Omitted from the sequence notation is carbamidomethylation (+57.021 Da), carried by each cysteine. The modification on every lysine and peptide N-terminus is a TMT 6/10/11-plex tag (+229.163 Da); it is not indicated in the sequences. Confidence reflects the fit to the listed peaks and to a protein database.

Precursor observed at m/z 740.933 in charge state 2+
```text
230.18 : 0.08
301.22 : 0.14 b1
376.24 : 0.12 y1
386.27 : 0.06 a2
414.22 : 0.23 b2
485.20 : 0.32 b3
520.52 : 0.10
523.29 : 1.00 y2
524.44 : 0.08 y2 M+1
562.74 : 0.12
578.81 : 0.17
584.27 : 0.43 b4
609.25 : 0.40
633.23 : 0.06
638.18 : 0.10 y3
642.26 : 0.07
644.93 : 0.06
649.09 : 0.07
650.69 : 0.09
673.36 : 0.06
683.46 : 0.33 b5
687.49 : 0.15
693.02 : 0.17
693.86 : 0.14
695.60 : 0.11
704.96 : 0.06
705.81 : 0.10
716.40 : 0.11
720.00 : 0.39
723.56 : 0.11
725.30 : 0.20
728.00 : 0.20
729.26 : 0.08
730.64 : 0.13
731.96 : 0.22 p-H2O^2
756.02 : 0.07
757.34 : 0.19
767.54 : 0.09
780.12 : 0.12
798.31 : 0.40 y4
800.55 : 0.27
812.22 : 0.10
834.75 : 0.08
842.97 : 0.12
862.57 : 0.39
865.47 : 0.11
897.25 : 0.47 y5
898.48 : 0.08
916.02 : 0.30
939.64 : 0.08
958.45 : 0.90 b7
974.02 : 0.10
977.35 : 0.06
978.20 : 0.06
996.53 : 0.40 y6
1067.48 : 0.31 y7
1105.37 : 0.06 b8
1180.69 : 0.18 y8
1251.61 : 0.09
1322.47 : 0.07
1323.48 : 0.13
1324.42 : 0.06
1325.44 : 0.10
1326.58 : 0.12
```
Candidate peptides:
- ALAVVCDFK (almost certain)
PTMs: only the fixed ones | Formula: C62[13C]8H115N13[15N]2O17S | Bond coverage: 8 of 8 | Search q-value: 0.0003 | Source protein: Serine/threonine-protein kinase MRCK alpha (Cdc42bpa, Q3UU96) | Precursor neutral mass: 1479.851 Da | Order not shown by the fragments: none

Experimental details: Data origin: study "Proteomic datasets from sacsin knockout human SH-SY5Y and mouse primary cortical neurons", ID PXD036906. The sample was obtained from Mus musculus. Protein digestion was performed with trypsin. Tandem mass spectra were obtained by CID. Fragments were measured at unit resolution, so match them within 0.5 m/z.